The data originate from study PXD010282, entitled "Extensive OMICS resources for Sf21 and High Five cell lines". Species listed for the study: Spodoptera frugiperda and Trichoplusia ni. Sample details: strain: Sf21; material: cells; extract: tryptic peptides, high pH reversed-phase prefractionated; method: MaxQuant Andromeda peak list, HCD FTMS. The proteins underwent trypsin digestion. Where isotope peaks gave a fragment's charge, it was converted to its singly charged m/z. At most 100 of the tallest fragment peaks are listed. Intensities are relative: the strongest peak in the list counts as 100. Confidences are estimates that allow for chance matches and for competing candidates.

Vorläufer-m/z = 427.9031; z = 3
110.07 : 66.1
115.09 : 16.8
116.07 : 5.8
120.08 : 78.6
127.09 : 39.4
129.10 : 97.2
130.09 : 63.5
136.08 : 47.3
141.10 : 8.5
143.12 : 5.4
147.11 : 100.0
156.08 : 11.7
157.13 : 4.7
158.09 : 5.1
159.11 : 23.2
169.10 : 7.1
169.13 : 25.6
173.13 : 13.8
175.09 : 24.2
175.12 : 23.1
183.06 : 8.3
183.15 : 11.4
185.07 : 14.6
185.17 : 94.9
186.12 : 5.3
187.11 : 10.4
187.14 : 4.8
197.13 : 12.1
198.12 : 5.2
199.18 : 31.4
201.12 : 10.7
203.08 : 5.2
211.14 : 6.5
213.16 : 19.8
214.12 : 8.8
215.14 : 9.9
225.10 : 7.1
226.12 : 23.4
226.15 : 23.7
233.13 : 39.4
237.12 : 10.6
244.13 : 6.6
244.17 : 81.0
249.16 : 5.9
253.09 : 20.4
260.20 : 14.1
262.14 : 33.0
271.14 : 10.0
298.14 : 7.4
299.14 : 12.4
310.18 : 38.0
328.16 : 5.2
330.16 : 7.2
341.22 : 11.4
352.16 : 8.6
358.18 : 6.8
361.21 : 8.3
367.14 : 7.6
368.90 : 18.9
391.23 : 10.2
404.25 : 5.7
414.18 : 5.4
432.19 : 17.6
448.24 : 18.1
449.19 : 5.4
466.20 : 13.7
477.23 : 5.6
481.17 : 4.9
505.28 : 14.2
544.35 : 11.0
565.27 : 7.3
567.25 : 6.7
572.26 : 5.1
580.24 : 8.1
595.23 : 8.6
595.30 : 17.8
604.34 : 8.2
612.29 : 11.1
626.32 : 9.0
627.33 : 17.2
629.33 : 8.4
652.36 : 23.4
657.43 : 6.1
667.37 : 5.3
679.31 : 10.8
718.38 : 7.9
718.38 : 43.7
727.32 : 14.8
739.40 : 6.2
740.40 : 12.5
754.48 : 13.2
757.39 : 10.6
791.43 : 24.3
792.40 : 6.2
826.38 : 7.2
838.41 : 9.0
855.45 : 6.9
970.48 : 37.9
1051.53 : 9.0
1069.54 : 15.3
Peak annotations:
  147.11 y1
  244.17 y2
  391.23 y3
  604.34 y5
  718.38 y6
  855.45 y7
  970.48 y8
  1069.54 y9
  213.16 b2
  129.10 y1-H2O
  130.09 y1-NH3
  226.15 y2-H2O
  838.41 y7-NH3
  477.23 y8-NH3^2
  1051.53 y9-H2O
  185.17 a2
  328.16 int(NVN)
  352.16 int(VDH)
  367.14 int(DHN)
  110.07 immonium H
  120.08 immonium F
Best candidate: VLVDHNVNFPK
Confidence in the match: 99%
Not ruled out: n/a
Modifications: none
Monoisotopic mass: 1280.6877 Da
Precursor mass error: -0.2 ppm
Explained intensity: 43%
Peptide ends: one end was not made by the enzyme